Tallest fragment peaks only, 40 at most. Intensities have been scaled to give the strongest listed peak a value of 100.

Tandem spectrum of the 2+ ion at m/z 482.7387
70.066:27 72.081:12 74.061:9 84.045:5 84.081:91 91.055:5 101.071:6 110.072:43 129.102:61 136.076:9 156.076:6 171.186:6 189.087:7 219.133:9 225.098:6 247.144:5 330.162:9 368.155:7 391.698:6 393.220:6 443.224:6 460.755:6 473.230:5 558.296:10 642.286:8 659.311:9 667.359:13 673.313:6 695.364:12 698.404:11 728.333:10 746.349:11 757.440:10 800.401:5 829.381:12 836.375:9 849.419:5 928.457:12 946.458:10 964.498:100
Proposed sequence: KYTEHSTV, probability 99%
Mods: none
Formula: C42H65N11O15
Calculated monoisotopic mass: 963.4662 Da
Bonds covered: 6 of 7
Species: Homo sapiens
Peak annotations:
70.066 27 unknown
72.081 12 Imm-V
74.061 9 Imm-T
84.045 5 Imm-E-18
84.081 91 Imm-K-17
91.055 5 unknown
101.071 6 unknown
110.072 43 Imm-H
129.102 61 unknown
136.076 9 Imm-Y
156.076 6 unknown
171.186 6 unknown
189.087 7 unknown
219.133 9 y2
225.098 6 unknown
247.144 5 unknown
330.162 9 b5^2
368.155 7 internal TEH
391.698 6 unknown
393.220 6 b3
443.224 6 y4
460.755 6 unknown
473.230 5 unknown
558.296 10 unknown
642.286 8 b5-17
659.311 9 b5
667.359 13 unknown
673.313 6 y6
695.364 12 unknown
698.404 11 unknown
728.333 10 b6-18
746.349 11 b6
757.440 10 unknown
800.401 5 unknown
829.381 12 b7-18
836.375 9 y7
849.419 5 unknown
928.457 12 unknown
946.458 10 unknown
964.498 100 unknown

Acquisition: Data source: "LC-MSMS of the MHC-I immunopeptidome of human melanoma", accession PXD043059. The sample is from Homo sapiens. Conditions of this sample: extract: MHC class I immunoprecipitated peptides. The peptides under study were measured in the absence of a protease digestion step. Recorded on orbitrap.